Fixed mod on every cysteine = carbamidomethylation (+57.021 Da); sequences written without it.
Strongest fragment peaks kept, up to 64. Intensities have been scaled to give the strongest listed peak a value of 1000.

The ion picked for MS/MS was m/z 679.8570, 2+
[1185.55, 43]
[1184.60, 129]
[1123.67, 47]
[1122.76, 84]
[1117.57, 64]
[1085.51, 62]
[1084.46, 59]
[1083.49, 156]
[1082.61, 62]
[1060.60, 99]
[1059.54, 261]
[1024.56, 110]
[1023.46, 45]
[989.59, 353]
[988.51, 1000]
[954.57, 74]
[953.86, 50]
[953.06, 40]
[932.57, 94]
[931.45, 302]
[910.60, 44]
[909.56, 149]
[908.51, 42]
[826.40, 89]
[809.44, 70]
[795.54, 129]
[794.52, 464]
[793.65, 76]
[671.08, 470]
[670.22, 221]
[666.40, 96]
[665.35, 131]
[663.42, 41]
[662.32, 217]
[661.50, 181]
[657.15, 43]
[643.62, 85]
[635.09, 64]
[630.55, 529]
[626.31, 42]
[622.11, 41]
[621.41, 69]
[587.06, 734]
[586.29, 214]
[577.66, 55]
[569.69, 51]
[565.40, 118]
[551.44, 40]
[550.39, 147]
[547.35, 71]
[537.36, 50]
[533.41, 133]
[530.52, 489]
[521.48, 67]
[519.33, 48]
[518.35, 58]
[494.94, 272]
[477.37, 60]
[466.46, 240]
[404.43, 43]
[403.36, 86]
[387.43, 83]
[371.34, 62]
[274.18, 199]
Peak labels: 274.18 = y2+ +VR; 387.43 = y3+ +I; 550.39 = y4+ +Y; 794.52 = y6+ +DE; 931.45 = y7+ +H; 466.46 = y7++; 988.51 = y8+ +G; 494.94 = y8++; 1059.54 = y9+ +A; 530.52 = y9++; 587.06 = y10++ +L; 630.55 = y11++ +S; 371.34 = b4+; 565.40 = b6+ +GH; 809.44 = b8+ +DE; 1085.51 = b10+ +YI; 1184.60 = b11+ +V; 533.41 = y4-NH3+; 547.35 = b6-H2O+; 662.32 = b7-H2O+; 954.57 = b9-H2O+; 537.36 = a6+; 671.08 = parent-H2O++; 551.44 = y4+ isotope; 663.42 = b7-H2O+ isotope; 795.54 = y6+ isotope; 932.57 = y7+ isotope; 989.59 = y8+ isotope; 1060.60 = y9+ isotope; 1185.55 = b11+ isotope
Top hit: VSLAGHDEYIVR - very strong, 99%
Modified residues: none
Monoisotopic mass: 1357.6990 Da
Error: +0.3 ppm
Bond coverage: 10 of 11
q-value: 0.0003
Precursor neutral mass: 1357.699 Da

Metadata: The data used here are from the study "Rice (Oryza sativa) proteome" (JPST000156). Sample species: Oryza sativa. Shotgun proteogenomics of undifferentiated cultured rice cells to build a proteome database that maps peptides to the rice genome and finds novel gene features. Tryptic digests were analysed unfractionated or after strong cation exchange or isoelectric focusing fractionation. Conditions of this sample: material: undifferentiated cultured cells; extract: tryptic digest. Proteolytic enzyme: trypsin. Data acquired on LTQ Orbitrap. Fragment tolerance: 0.5 m/z.